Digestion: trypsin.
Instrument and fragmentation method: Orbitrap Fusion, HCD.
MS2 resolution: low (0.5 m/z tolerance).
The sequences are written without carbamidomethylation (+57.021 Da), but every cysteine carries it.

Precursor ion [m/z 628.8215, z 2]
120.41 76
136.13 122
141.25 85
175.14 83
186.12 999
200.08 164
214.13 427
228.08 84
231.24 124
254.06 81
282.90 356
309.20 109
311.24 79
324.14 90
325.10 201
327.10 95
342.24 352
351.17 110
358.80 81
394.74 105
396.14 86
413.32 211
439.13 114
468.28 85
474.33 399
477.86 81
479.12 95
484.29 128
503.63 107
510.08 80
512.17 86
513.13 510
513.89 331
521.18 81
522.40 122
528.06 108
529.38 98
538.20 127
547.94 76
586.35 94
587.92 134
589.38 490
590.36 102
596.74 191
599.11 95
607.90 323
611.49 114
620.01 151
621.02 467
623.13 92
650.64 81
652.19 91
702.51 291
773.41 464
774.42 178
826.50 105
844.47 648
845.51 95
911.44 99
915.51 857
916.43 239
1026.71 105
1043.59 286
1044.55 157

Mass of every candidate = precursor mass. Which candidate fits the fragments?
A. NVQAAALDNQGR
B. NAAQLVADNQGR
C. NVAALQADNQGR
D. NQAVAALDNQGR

Answer A: NVQAAALDNQGR. Compare the matched b and y ions: 13 for A, 4 for B, 7 for C and 8 for D.

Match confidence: 99%
Marked peaks:
- 175.14: y1+
- 474.33: y4+
- 589.38: y5+
- 702.51: y6+
- 773.41: y7+
- 844.47: y8+
- 915.51: y9+
- 1043.59: y10+
- 522.40: y10++
- 214.13: b2+
- 342.24: b3+
- 413.32: b4+
- 484.29: b5+
- 826.50: y8-H2O+
- 324.14: b3-H2O+
- 186.12: a2+
- 620.01: parent-H2O++
- 590.36: y5+ M+1
- 774.42: y7+ M+1
- 845.51: y8+ M+1
- 916.43: y9+ M+1
- 1044.55: y10+ M+1